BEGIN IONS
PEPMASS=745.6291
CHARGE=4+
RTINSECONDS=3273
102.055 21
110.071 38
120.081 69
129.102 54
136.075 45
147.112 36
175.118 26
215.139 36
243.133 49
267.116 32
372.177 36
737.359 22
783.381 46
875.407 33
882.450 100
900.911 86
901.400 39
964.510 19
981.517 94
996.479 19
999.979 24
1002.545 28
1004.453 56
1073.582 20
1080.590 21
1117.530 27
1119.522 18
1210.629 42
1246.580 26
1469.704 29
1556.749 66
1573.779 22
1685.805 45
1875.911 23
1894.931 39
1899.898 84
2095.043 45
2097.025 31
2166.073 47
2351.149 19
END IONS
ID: VNSLTHMVVVVDESSGDHATAALEEQLK
Reliability: 0.90
Chemical formula: C126H207N35O46S
Calculated mass: 2978.4655 Da
Matched intensity: 54%
Bonds covered: 12 of 27
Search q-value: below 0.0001
Protein match: Dystrophin (Dmd, P11531)
Location: 509-536
Protein's organism: Mus musculus
Measured neutral mass: 2978.487 Da
Fragment matches:
b8: 882.450
b9: 981.517
y17 2+: 900.911
y18: 1899.898
y15: 1556.749
y1-H2O: 129.102
b7: 783.381
y16: 1685.805
y11: 1210.629
immonium H: 110.071
int. LT: 215.139
y1: 147.112
y14: 1469.704
y9: 1002.545
y19 2+: 999.979
b10: 1080.590
immonium E: 102.055
y10: 1073.582
Further peaks fit a co-eluting peptide: IEELEEEIEAER/2 at m/z 744.86, with y1 175.118, b2 243.133, b3 372.177, y7 875.407, y8 1004.453, y9 1117.530, y10 1246.580

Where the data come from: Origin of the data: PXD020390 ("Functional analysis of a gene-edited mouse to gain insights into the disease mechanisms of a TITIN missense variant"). The sample derives from Mus musculus. Sample details: material: heart. Digestion: trypsin. MS/MS acquired on Q Exactive.